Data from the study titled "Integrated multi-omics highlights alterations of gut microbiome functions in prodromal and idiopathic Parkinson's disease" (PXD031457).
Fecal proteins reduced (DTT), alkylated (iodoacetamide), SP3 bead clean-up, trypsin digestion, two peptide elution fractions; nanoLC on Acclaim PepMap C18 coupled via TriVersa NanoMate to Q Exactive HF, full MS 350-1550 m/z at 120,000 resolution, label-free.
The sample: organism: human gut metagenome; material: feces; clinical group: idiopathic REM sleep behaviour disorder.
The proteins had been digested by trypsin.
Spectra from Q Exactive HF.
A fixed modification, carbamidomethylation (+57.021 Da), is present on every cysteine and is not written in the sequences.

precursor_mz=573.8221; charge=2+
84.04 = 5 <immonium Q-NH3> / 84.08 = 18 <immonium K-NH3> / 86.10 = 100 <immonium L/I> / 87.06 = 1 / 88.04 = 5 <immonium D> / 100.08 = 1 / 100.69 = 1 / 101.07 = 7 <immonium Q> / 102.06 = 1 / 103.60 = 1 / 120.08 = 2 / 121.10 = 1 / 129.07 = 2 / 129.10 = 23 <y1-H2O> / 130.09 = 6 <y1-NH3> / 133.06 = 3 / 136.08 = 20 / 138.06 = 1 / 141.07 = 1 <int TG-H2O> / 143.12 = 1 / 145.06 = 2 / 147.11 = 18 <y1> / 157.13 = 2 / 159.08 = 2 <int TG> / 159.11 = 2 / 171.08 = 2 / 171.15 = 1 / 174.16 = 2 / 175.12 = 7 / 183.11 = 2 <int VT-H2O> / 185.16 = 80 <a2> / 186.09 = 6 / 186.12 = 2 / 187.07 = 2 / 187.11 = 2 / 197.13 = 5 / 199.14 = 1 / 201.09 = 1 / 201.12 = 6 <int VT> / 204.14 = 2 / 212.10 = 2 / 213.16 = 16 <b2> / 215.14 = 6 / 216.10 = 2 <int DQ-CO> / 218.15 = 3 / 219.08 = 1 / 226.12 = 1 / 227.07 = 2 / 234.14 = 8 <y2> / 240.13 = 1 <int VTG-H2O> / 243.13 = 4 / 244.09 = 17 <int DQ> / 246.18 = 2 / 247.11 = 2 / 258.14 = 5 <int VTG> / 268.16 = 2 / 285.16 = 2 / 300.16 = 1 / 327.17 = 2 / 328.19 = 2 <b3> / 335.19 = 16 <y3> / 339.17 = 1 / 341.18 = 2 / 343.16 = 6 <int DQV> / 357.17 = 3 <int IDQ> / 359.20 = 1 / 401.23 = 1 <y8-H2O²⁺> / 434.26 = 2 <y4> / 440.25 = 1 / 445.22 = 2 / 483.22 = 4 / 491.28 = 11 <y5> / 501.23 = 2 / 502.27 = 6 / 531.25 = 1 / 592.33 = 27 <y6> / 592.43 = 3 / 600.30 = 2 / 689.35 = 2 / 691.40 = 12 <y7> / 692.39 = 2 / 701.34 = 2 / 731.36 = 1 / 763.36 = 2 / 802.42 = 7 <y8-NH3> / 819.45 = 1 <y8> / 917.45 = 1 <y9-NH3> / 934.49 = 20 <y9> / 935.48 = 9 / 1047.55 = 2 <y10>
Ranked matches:
- VIDQVTGVTSK [near certain]
Mods: none | Elemental formula: C49H87N13O18 | Mass error: +0.4 ppm | Explained intensity: 75% | Cleavages seen: 10 of 10 | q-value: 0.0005